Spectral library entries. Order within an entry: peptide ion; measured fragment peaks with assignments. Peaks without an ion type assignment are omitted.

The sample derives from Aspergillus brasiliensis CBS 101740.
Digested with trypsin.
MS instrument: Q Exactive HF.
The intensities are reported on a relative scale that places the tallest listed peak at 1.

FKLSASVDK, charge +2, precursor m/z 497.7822
72.081:0.080 <immonium V>
84.081:0.219 <immonium K-NH3>
86.097:0.250 <immonium L/I>
120.081:0.328 <immonium F>
129.102:1.000 <y1-H2O>
130.086:0.074 <y1-NH3>
147.112:0.107 <y1>
262.139:0.102 <y2>
276.169:0.084 <b2>
389.253:0.066 <b3>
424.250:0.068 <y8 2+>
448.241:0.058 <y4>
501.262:0.097 <y5-H2O>
606.306:0.120 <y6>
719.394:0.279 <y7>
ID confidence: 0.99

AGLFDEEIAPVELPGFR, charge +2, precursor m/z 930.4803
175.119:0.097 <y1>
197.127:0.035 <internal PV>
242.149:0.152 <b3>
263.102:0.037 <internal FD>
326.171:0.044 <internal PVE>
374.122:0.049 <internal DEE>
459.233:0.076 <y4-NH3>
476.263:0.231 <y4>
486.232:0.051 <b5-H2O>
504.244:0.042 <b5>
521.190:0.048 <internal FDEE>
589.343:0.141 <y5>
615.271:0.054 <b6-H2O>
762.332:0.058 <b7>
914.508:1.000 <y8>
985.545:0.735 <y9>
1098.625:0.312 <y10>
1227.675:0.178 <y11>
1356.721:0.133 <y12>
1471.735:0.188 <y13>
1618.810:0.048 <y14>
ID confidence: 0.99

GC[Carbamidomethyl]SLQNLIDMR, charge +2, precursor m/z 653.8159
175.119:0.288 <y1>
306.159:1.000 <y2>
761.394:0.361 <y6>
889.448:0.498 <y7>
1089.570:0.521 <y9>
ID confidence: 0.99